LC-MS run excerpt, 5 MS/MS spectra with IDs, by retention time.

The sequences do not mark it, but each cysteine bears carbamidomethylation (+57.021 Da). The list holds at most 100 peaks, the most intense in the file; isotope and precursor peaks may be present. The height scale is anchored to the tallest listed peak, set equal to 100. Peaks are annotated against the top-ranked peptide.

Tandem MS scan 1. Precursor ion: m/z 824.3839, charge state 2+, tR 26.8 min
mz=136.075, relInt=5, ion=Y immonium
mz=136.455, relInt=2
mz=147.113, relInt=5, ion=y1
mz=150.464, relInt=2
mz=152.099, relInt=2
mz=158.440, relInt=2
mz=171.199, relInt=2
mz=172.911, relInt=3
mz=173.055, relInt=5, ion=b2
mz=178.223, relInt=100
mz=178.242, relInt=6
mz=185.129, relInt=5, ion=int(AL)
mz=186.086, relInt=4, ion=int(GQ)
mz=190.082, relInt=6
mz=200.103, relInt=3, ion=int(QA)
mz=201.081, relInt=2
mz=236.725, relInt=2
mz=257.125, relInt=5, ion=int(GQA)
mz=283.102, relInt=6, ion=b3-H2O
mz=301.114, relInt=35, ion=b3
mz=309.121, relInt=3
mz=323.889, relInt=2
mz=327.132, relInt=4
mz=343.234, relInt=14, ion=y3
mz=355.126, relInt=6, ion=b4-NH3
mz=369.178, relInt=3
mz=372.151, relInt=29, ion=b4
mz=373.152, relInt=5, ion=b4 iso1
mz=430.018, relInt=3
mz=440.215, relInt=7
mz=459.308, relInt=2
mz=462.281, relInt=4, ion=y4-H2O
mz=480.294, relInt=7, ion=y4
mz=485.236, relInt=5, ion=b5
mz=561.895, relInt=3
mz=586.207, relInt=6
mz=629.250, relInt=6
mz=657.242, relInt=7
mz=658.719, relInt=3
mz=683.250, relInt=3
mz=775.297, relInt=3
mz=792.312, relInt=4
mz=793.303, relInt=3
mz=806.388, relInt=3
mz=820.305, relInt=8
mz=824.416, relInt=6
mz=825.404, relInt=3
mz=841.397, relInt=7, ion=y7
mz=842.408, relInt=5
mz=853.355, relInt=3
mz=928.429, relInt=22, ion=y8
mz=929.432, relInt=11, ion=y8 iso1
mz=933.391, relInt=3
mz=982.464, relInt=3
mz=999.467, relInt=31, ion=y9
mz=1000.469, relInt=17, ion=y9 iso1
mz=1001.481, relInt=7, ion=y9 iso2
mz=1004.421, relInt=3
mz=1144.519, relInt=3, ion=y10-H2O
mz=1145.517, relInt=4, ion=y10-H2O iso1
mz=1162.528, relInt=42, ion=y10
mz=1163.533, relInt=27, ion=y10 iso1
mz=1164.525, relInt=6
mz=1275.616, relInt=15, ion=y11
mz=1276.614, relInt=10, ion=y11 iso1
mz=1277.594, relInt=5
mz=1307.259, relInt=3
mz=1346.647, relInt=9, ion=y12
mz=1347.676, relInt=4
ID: DGQALYASSNCHPVK with an M+1 precursor
Certainty: 0.99
Backbone bonds with an ion: 10 of 14

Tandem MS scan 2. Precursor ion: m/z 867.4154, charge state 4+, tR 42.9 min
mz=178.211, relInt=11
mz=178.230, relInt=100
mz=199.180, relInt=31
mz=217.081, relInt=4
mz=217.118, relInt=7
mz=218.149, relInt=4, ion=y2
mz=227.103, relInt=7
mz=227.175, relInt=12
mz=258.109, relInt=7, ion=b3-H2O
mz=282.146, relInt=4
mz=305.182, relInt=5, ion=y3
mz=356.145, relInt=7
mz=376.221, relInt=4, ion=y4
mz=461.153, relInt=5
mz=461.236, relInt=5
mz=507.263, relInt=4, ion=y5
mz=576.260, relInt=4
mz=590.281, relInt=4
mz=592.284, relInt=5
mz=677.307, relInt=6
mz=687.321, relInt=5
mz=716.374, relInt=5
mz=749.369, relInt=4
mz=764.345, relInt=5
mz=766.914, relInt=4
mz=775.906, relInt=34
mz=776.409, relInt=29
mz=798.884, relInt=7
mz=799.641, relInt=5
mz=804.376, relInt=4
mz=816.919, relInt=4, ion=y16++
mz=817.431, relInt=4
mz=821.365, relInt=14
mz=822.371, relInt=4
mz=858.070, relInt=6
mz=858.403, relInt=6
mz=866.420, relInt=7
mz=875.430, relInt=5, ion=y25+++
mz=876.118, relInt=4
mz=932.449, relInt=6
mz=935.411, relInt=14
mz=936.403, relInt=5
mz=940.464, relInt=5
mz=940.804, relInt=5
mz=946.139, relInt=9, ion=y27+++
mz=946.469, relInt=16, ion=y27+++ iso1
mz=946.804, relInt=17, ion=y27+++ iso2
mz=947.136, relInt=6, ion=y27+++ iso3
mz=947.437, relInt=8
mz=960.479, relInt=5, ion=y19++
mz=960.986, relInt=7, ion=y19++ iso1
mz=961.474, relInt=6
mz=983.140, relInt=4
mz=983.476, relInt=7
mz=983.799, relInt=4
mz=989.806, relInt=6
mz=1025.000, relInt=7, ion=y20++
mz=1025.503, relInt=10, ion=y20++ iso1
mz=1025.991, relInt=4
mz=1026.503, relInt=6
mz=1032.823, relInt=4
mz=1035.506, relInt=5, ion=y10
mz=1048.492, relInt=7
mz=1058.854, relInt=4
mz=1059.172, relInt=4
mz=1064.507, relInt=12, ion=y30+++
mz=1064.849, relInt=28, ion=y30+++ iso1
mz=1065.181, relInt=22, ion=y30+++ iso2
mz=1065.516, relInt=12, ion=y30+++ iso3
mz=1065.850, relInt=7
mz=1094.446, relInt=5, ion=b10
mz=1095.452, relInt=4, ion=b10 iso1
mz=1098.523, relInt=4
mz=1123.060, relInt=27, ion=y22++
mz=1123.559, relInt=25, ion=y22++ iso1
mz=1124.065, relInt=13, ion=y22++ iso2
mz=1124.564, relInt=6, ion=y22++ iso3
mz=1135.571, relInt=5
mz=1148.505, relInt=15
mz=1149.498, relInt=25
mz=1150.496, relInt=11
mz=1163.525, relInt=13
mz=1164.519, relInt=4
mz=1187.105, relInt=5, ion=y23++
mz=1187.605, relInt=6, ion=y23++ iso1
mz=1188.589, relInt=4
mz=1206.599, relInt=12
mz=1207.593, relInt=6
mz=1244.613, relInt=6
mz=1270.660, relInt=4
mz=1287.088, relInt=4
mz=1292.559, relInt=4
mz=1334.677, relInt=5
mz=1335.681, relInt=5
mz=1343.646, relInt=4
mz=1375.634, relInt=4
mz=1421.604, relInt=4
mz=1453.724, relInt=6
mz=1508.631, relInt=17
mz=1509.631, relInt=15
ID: SSTPEEPDHNKPVEGTETATRPATNAELMASAK
Certainty: 0.90
Backbone bonds with an ion: 13 of 32
Termini: one end was not made by the enzyme

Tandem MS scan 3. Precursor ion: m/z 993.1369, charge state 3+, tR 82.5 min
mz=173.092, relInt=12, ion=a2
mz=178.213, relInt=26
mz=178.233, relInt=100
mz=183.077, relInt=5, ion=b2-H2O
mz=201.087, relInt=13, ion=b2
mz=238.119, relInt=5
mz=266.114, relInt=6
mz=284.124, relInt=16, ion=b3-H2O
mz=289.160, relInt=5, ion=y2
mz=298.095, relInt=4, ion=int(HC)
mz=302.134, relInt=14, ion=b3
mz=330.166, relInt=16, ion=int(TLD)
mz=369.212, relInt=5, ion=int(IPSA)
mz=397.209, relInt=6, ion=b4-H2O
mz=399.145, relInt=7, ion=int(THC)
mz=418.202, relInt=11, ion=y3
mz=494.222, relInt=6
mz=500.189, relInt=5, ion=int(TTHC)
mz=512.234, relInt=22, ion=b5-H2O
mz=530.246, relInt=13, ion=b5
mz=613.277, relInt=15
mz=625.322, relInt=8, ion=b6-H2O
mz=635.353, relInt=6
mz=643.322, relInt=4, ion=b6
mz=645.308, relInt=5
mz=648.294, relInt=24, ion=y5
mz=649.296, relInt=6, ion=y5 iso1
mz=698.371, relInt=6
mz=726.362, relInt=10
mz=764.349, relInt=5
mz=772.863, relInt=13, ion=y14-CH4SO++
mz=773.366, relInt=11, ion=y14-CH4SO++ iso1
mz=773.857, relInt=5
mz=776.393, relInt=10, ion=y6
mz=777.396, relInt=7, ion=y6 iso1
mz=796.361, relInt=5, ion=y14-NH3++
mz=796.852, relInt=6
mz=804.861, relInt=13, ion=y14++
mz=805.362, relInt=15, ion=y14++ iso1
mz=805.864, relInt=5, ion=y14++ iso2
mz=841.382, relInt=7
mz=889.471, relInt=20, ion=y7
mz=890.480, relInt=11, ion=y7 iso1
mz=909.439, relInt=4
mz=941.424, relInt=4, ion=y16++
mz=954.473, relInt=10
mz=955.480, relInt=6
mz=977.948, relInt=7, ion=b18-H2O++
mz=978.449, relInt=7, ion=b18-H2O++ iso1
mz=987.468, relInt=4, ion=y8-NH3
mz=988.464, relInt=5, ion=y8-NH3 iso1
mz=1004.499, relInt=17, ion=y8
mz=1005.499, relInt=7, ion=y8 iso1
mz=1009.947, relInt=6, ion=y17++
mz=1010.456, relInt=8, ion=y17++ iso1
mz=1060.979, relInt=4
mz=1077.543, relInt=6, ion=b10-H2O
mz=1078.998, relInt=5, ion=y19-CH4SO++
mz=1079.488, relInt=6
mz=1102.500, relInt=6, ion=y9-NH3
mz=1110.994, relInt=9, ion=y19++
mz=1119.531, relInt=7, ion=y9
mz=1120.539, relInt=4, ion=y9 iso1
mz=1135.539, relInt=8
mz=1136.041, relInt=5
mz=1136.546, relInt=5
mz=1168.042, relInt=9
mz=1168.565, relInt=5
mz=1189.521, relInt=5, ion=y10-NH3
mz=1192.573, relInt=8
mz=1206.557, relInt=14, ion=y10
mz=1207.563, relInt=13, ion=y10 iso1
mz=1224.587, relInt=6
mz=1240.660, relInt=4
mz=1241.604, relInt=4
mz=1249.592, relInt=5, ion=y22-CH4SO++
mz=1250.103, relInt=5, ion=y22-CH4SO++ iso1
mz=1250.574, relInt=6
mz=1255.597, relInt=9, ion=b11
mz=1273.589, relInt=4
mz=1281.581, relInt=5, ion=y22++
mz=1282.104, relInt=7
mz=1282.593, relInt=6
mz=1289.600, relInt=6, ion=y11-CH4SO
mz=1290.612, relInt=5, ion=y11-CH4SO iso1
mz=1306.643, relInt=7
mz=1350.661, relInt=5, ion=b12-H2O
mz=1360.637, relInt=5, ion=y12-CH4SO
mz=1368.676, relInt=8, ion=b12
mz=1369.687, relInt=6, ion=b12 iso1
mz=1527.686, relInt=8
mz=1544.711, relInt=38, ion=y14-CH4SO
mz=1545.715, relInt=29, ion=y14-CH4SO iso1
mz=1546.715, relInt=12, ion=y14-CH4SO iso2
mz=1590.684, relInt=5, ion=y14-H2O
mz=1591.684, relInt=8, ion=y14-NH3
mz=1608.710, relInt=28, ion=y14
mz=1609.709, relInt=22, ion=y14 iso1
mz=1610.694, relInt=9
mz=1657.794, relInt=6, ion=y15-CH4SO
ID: EATLDILTTHCIPSAM[Oxidation]SDDLKTEERN with an M+1 precursor
Certainty: 0.99
Backbone bonds with an ion: 18 of 25

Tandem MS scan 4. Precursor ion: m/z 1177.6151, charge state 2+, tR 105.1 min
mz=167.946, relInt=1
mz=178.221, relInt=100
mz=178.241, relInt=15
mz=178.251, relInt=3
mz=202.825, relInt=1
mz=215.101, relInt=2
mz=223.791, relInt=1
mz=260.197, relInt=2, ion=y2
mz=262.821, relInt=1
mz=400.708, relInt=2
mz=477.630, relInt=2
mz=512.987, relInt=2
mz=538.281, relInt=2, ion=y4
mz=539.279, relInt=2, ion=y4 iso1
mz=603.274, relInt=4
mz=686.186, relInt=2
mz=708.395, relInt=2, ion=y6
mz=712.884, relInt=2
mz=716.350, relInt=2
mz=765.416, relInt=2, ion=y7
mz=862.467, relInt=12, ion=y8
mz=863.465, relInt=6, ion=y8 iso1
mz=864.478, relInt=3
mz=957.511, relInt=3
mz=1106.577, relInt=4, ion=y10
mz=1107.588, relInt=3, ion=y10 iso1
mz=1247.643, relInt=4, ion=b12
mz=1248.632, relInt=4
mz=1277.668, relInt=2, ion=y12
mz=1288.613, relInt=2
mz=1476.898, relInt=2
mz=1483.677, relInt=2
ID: VTSPILHDNVGNPFPGGLYDLK with an M+1 precursor
Certainty: 0.90
Backbone bonds with an ion: 7 of 21

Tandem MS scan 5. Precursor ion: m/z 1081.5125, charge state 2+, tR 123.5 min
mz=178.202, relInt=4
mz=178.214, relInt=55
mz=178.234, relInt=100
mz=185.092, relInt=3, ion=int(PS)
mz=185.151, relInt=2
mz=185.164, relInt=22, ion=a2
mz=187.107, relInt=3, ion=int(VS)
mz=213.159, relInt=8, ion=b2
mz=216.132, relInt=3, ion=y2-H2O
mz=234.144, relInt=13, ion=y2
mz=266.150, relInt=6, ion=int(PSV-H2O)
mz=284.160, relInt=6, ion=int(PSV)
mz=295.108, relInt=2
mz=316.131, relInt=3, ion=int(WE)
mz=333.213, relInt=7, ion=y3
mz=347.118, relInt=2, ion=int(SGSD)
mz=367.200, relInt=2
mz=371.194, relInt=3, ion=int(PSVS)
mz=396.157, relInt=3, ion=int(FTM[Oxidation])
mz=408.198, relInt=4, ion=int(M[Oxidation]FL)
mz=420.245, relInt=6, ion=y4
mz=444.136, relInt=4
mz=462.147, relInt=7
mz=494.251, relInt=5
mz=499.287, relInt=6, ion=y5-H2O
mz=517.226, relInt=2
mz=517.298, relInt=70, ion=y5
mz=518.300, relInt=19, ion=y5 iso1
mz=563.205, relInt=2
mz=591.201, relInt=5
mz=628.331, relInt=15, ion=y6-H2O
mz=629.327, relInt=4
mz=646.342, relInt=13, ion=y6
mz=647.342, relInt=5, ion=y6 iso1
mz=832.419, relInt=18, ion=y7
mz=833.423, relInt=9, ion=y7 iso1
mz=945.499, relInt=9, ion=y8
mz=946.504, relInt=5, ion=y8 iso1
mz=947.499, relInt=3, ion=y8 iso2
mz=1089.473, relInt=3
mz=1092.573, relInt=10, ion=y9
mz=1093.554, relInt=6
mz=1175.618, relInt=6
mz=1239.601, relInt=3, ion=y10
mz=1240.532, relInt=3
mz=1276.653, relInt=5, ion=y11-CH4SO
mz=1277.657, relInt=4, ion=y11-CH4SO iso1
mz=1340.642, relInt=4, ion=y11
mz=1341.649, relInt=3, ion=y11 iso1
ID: LVSGSDDFTM[Oxidation]FLWEPSVSK with an M+1 precursor
Certainty: 0.99
Backbone bonds with an ion: 11 of 18

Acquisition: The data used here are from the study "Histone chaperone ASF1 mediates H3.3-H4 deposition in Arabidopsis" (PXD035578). Source organism: Arabidopsis thaliana. The study asks whether the Arabidopsis histone chaperone ASF1 works with the HIRA (H3.3) or CAF-1 (H3.1) deposition pathway. Immunoprecipitation-mass spectrometry of tagged ASF1A and ASF1B from inflorescences identified interacting proteins, alongside genetic, chromatin and transcriptomic analyses of asf1 mutants. Co-immunoprecipitation of epitope-tagged ASF1 from young inflorescences; urea digestion with Lys-C and trypsin; C18 desalting; 140 min nano-LC gradient on an in-house ReproSil C18 column; Orbitrap Fusion/Lumos MS/MS. Sample conditions: strain: Col-0; method: IP-MS, 140 min gradient, Orbitrap. Proteolysis was carried out with trypsin. Fragmented using HCD.